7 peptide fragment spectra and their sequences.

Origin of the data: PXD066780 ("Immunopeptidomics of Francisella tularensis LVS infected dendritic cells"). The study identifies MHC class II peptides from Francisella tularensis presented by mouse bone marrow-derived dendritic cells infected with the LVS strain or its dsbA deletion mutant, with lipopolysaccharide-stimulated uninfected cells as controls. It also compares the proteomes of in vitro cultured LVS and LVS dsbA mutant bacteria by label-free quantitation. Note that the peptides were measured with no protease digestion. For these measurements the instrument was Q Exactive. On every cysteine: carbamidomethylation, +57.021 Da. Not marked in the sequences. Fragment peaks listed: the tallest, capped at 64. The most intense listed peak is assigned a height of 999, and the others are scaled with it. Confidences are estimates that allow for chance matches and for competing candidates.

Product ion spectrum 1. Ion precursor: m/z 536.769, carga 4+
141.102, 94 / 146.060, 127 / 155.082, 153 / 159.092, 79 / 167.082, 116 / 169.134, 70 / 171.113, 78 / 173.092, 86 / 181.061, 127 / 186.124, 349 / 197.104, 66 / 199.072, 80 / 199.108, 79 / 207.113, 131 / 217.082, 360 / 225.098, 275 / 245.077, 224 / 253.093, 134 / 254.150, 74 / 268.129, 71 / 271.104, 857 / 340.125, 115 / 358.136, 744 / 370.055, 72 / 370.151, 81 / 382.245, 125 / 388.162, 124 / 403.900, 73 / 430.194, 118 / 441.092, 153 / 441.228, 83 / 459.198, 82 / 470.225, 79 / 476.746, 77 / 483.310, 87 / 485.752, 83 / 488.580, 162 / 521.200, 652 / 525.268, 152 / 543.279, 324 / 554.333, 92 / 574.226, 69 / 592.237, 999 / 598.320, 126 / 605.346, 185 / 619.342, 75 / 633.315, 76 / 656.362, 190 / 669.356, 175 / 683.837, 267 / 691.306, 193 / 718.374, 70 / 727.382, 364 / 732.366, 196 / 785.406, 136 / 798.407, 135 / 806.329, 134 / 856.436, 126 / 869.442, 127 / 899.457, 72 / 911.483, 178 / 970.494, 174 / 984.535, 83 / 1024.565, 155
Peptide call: DEGKLLEAKGPVTDVAYSHD
Match confidence: 0.99
Share of listed intensity explained: 66% | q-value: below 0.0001 | Source protein: WD repeat-containing protein 1 (Wdr1, O88342) | Location: 481-500 | Protein's organism: Mus musculus
Interpreted peaks: [(592.237, "y5"), (271.104, "y2"), (358.136, "y3"), (521.200, "y4"), (727.382, "b14 2+"), (217.082, "a2"), (186.124, "internal-GK"), (543.279, "b5"), (225.098, "internal-SH"), (245.077, "b2"), (691.306, "y6"), (656.362, "b6"), (155.082, "internal-GP"), (525.268, "b5-H2O"), (785.406, "b7"), (253.093, "y2-H2O"), (806.329, "y7"), (856.436, "b8"), (382.245, "internal-KGPV"), (388.162, "internal-YSH"), (430.194, "b4"), (340.125, "y3-H2O"), (984.535, "b9"), (459.198, "internal-AYSH"), (370.151, "internal-YSH-H2O"), (171.113, "internal-VA"), (619.342, "b12 2+"), (254.150, "internal-GPV"), (718.374, "b14-H2O 2+"), (574.226, "y5-H2O"), (197.104, "internal-SH-CO")]

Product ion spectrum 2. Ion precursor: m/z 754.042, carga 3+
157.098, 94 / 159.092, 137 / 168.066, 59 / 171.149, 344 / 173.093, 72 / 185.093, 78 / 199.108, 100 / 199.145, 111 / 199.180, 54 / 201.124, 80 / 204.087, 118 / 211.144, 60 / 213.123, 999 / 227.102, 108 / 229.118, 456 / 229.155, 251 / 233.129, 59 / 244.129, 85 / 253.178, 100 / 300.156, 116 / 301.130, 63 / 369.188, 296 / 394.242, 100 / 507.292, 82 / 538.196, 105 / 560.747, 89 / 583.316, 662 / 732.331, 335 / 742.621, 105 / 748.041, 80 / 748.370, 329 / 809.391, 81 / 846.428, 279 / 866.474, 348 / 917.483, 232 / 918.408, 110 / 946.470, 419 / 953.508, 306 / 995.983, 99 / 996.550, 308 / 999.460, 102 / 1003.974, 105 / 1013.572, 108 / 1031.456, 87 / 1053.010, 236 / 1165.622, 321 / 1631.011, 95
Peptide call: RPDAEYWNSQPEILERTR
Match confidence: 0.90
Share of listed intensity explained: 30% | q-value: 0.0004
Interpreted peaks: [(946.470, "y15 2+"), (732.331, "b6"), (748.370, "precursor-NH3 3+"), (996.550, "y8-NH3"), (369.188, "b3"), (846.428, "y13 2+"), (159.092, "Imm-W"), (918.408, "b7"), (1013.572, "y8"), (1003.974, "y16 2+"), (394.242, "y6 2+"), (507.292, "y8 2+"), (748.041, "precursor-H2O 3+")]

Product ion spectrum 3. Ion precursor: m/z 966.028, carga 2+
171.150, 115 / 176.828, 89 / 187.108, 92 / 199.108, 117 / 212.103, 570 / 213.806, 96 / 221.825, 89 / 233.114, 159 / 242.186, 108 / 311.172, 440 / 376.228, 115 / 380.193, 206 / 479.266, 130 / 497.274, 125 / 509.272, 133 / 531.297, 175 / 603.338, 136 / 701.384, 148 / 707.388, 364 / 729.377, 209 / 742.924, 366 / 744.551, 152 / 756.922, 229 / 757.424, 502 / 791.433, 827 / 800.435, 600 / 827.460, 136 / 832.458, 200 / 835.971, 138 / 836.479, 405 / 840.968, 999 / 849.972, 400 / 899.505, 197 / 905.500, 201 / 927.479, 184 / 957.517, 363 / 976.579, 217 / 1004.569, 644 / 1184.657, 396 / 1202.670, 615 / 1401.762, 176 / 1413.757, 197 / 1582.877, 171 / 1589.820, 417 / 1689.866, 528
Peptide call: KLTGMAFRVPTPNVSVVD
Match confidence: 0.99
Share of listed intensity explained: 71% | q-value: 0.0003
Interpreted peaks: [(840.968, "b16-H2O 2+"), (791.433, "b15-H2O 2+"), (1004.569, "b9"), (1202.670, "b11"), (800.435, "b15 2+"), (212.103, "internal-PN"), (1689.866, "y16"), (311.172, "internal-PNV"), (849.972, "b16 2+"), (1184.657, "b11-H2O"), (707.388, "b13 2+"), (957.517, "precursor-NH3 2+"), (756.922, "b14 2+"), (976.579, "a9"), (729.377, "y7"), (905.500, "b8"), (1413.757, "b13"), (899.505, "b17 2+"), (927.479, "y9"), (531.297, "b5"), (233.114, "y2"), (509.272, "internal-PTPNV"), (497.274, "internal-PNVSV"), (199.108, "internal-PT"), (242.186, "b2"), (187.108, "internal-VS")]

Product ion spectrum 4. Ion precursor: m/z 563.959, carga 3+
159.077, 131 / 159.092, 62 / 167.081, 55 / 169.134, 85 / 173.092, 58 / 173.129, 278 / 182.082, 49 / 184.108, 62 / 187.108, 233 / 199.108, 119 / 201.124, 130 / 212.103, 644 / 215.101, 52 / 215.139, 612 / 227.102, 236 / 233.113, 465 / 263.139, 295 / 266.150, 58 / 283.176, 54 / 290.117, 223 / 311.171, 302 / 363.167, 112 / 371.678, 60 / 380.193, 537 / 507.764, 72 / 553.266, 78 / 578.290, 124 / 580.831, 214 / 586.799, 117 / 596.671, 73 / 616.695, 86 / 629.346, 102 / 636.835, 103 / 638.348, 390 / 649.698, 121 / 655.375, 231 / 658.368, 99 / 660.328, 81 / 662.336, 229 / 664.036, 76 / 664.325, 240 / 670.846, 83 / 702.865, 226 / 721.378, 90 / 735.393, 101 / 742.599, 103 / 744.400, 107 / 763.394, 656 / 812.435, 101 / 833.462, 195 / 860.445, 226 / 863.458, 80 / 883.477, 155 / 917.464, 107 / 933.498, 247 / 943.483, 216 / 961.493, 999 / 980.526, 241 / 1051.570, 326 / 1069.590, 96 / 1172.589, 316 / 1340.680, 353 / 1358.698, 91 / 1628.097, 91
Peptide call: TGMAFRVPTPNVSVVD
Match confidence: 0.99
Share of listed intensity explained: 39% | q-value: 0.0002
Interpreted peaks: [(961.493, "b9"), (763.394, "b7"), (233.113, "y2"), (1340.680, "b13-H2O"), (1172.589, "b11"), (311.171, "internal-PNV"), (933.498, "a9"), (664.325, "b6"), (860.445, "b8"), (290.117, "b3"), (943.483, "b9-H2O"), (159.077, "b2"), (578.290, "b11-NH3 2+"), (586.799, "b11 2+"), (735.393, "a7"), (1358.698, "b13"), (670.846, "b13-H2O 2+"), (215.101, "y2-H2O")]

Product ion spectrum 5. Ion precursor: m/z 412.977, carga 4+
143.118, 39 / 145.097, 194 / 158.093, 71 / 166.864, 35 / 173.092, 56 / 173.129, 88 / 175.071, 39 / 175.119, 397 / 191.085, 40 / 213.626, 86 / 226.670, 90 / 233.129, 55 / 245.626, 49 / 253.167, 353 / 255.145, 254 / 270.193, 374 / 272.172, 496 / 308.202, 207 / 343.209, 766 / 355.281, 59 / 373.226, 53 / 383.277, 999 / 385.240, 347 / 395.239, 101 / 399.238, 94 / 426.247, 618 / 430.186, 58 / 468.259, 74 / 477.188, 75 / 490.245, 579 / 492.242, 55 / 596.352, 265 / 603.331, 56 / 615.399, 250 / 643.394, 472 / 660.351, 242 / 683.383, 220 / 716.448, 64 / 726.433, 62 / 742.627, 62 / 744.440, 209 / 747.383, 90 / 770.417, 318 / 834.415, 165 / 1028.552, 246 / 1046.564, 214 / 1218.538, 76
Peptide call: IRLPYTASSGLM(ox)APR
Match confidence: 0.99
Share of listed intensity explained: 85% | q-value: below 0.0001 | Source protein: V-type proton ATPase subunit S1 (Atp6ap1, Q9R1Q9) | Location: 173-187 | Protein's organism: Mus musculus
Interpreted peaks: [(383.277, "b3"), (343.209, "y3"), (426.247, "y4-CH4SO"), (490.245, "y4"), (272.172, "y2"), (643.394, "b5"), (175.119, "y1"), (270.193, "b2"), (253.167, "b2-NH3"), (770.417, "y8-CH4SO"), (596.352, "y6-CH4SO"), (255.145, "y2-NH3"), (615.399, "a5"), (1028.552, "b10-H2O"), (660.351, "y6"), (683.383, "y7-CH4SO"), (1046.564, "b10"), (744.440, "b6"), (145.097, "internal-TA-CO"), (834.415, "y8"), (399.238, "b7-H2O 2+"), (747.383, "y7"), (213.626, "y4-CH4SO 2+"), (158.093, "y1-NH3"), (716.448, "a6"), (726.433, "b6-H2O"), (355.281, "a3"), (603.331, "y5"), (173.092, "internal-TA"), (245.626, "y4 2+"), (175.071, "internal-SS")]

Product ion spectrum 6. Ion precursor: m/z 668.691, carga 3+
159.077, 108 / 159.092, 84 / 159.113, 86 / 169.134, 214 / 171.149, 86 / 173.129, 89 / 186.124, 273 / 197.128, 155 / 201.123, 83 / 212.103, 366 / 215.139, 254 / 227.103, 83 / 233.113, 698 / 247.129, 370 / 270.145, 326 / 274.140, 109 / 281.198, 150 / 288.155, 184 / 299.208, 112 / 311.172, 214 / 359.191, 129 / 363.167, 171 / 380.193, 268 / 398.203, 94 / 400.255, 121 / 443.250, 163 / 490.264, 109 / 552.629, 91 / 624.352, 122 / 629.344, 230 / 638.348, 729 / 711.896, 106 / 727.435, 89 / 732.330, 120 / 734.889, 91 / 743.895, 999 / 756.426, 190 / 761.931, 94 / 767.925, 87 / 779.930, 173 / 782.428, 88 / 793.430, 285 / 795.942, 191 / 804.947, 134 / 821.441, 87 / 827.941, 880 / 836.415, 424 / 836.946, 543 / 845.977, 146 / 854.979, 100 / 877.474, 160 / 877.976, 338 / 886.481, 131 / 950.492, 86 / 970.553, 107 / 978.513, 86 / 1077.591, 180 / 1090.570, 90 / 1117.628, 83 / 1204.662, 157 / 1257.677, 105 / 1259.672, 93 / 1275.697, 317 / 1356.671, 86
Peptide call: GKLTGM(ox)AFRVPTPNVSVVD
Match confidence: 0.99
Share of listed intensity explained: 57% | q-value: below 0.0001
Interpreted peaks: [(743.895, "b14 2+"), (827.941, "b16-H2O 2+"), (638.348, "b12 2+"), (233.113, "y2"), (836.946, "b16 2+"), (212.103, "internal-PN"), (1275.697, "b12"), (793.430, "b15 2+"), (186.124, "b2"), (215.139, "internal-LT"), (629.344, "b12-H2O 2+"), (311.172, "internal-PNV"), (169.134, "internal-VP-CO"), (1077.591, "b10"), (877.474, "b17-H2O 2+"), (197.128, "internal-VP"), (281.198, "b3-H2O"), (886.481, "b17 2+"), (400.255, "b4"), (299.208, "b3"), (159.077, "internal-TG"), (1257.677, "b12-H2O"), (398.203, "internal-PNVS"), (734.889, "b14-H2O 2+"), (978.513, "b9")]

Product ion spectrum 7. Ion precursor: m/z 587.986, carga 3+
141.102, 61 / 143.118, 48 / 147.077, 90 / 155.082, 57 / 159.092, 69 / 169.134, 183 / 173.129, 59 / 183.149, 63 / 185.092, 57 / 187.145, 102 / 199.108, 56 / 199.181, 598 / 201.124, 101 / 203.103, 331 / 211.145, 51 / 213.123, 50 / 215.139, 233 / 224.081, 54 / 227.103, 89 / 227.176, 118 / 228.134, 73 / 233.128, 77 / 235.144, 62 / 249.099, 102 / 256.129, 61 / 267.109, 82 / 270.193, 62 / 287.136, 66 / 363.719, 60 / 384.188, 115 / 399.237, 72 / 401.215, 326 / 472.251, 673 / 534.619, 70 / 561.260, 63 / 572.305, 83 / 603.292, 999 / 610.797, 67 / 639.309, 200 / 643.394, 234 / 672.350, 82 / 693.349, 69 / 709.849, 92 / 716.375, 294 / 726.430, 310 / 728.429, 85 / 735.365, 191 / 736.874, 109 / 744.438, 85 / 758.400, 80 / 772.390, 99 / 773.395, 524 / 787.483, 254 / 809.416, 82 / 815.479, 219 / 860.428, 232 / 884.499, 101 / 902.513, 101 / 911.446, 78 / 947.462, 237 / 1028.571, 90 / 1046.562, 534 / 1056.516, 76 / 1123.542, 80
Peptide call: IRLPYTASSGLMAPRE
Match confidence: 0.90
Share of listed intensity explained: 55% | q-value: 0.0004 | Source protein: V-type proton ATPase subunit S1 (Atp6ap1, Q9R1Q9) | Location: 173-188 | Protein's organism: Mus musculus
Interpreted peaks: [(603.292, "y5"), (472.251, "y4"), (1046.562, "b10"), (773.395, "y7"), (401.215, "y3"), (726.430, "b6-H2O"), (716.375, "y6"), (787.483, "a7"), (947.462, "y9"), (643.394, "b5"), (860.428, "y8"), (815.479, "b7"), (384.188, "y3-NH3"), (884.499, "b8-H2O"), (902.513, "b8"), (744.438, "b6"), (399.237, "b7-H2O 2+"), (287.136, "y2-NH3"), (183.149, "internal-LP-CO"), (270.193, "b2"), (363.719, "b6-H2O 2+"), (211.145, "internal-LP")]